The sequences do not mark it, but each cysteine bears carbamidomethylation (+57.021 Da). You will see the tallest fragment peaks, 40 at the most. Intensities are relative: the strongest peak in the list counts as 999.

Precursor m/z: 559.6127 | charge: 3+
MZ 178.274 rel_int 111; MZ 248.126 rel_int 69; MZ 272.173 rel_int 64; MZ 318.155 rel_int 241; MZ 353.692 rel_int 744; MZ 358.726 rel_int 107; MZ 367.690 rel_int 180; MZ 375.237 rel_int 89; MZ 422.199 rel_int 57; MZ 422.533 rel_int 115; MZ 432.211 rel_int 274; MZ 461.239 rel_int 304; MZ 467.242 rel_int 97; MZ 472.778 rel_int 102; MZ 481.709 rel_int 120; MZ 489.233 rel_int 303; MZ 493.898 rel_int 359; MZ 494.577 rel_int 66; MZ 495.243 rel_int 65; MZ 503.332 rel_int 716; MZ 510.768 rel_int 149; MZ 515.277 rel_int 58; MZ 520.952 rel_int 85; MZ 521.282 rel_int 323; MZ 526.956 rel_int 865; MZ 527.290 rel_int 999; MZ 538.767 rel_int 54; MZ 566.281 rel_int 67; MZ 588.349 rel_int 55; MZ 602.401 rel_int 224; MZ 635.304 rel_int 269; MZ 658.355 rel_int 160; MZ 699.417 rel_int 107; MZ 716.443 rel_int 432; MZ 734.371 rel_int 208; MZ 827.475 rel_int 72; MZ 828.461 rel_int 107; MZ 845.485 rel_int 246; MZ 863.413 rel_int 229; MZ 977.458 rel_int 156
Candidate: RHNSAS(ph)VENVSLRK (prob. 99%)
Modified residues: phosphorylation on S6
Monoisotopic mass: 1675.8155 Da
Precursor mass error: +0.4 ppm
Bonds covered: 7 of 13
Order not shown by the fragments: R1-S4, S11-K14
Assigned peaks:
503.33	y4
602.40	y5
716.44	y6
358.73	y6(2+)
845.49	y7
472.78	y8(2+)
495.24	b4
248.13	b4(2+)
566.28	b5
699.42	y6-17
827.48	y7-18
828.46	y7-17
318.16	b6-98(2+)
734.37	b7-98
367.69	b7-98(2+)
863.41	b8-98
432.21	b8-98(2+)
977.46	b9-98
489.23	b9-98(2+)
538.77	b10-98(2+)
467.24	a4
526.96	precursor-98(3+)
527.29	precursor-98(3+) 13C

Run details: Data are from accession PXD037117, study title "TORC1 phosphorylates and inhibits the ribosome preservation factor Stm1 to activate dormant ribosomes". Species in the dataset: Saccharomyces cerevisiae and Homo sapiens. Cells lysed in guanidine HCl, reduced, alkylated with chloroacetamide, trypsin digested, C18 desalted, Fe(III)-IMAC phosphopeptide enrichment; EASY-nLC 1200 C18 nanoLC, Orbitrap Fusion Lumos DDA with HCD and Orbitrap MS2. Note that the instrument was Orbitrap Fusion Lumos.